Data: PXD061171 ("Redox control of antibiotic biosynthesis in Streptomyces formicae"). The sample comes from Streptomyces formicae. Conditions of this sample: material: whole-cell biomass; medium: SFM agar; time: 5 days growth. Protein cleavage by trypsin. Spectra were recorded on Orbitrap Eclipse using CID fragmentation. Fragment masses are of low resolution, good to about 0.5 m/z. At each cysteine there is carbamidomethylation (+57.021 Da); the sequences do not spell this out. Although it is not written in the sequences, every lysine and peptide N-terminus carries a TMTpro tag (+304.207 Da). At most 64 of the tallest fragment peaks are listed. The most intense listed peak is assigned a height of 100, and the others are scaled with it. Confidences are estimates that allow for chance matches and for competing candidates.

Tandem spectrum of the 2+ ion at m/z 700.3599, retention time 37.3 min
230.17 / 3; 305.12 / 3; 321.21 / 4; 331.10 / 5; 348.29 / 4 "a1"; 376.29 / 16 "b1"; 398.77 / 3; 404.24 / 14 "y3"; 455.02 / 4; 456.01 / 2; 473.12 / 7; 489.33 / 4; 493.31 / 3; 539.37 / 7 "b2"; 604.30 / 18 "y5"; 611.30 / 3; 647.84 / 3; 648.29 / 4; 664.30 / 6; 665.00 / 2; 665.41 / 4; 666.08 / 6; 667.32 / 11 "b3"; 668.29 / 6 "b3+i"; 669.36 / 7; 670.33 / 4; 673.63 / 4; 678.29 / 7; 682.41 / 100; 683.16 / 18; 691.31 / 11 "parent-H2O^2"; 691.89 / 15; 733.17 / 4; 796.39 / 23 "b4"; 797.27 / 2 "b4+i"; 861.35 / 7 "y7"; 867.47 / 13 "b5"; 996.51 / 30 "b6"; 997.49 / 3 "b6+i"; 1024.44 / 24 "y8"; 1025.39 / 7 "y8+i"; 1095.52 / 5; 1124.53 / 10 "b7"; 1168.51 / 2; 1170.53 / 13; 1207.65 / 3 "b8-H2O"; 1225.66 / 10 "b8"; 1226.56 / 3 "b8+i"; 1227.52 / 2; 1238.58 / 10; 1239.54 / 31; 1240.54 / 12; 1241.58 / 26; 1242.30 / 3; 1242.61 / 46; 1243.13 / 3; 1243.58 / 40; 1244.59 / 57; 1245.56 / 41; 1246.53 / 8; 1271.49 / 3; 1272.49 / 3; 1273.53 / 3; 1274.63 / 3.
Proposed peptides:
#1 AYQEAEQTR (almost certain)
Modifications: only the fixed ones; Precursor mass error: -0.8 ppm; Share of listed intensity explained: 29%; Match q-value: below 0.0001; Source protein: Putative 6-phospho-beta-glucosidase (KY5_7006, A0A291QKL9)